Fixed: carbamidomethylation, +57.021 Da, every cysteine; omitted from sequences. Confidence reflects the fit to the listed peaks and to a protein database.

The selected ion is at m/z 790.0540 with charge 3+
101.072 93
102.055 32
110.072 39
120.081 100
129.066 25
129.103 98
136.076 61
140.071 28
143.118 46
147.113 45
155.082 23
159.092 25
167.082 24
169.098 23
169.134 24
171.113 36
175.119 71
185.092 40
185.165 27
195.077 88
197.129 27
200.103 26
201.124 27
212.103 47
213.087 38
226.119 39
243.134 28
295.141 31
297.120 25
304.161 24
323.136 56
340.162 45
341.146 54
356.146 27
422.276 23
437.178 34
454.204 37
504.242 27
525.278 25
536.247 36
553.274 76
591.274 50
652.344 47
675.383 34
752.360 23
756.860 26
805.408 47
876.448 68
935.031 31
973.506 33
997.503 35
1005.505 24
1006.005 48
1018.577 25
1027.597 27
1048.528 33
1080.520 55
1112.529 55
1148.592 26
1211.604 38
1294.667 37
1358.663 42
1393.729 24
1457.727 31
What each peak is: imm(F) 120.081, y1-H2O 129.103, imm(Q) 101.072, internal PGGQNV 553.274, y9 1112.529, b3-H2O 341.146, y18^2 isotope 1006.005, internal PGG 212.103, y1 147.113, internal QPGG 340.162, y11 1358.663, y10 1211.604, b2-H2O 213.087, y11-CH4SO 1294.667, internal PGGQN 454.204, y8 997.503, y9-CH4SO 1048.528, y18-CH4SO^2 973.506, a1 102.055, y12 1457.727, y18^2 1005.505, y12-CH4SO 1393.729, y3 422.276
Candidate peptides:
#1 ETQPGGQNVVFVDEGEM(ox)IFKK (confidence 90%)
Mods: oxidation on M17 | Chemical formula: C104H162N26O35S | Theoretical neutral mass: 2367.1417 Da | Explained intensity: 43% | Cleavages seen: 8 of 20 | Species: Homo sapiens | Measured neutral mass: 2367.140 Da

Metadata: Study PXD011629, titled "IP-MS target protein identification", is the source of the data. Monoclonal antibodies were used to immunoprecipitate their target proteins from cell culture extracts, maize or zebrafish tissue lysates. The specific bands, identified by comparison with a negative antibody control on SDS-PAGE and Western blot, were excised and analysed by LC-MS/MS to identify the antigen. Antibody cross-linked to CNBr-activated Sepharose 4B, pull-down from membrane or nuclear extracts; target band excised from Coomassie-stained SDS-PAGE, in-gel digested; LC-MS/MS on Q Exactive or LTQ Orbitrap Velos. The sample: material: SDS-PAGE gel band of immunoprecipitate; treatment: immunoprecipitation with monoclonal antibody; extract: antibody pull-down, in-gel digest. Protein cleavage by trypsin. The fragments were produced by HCD.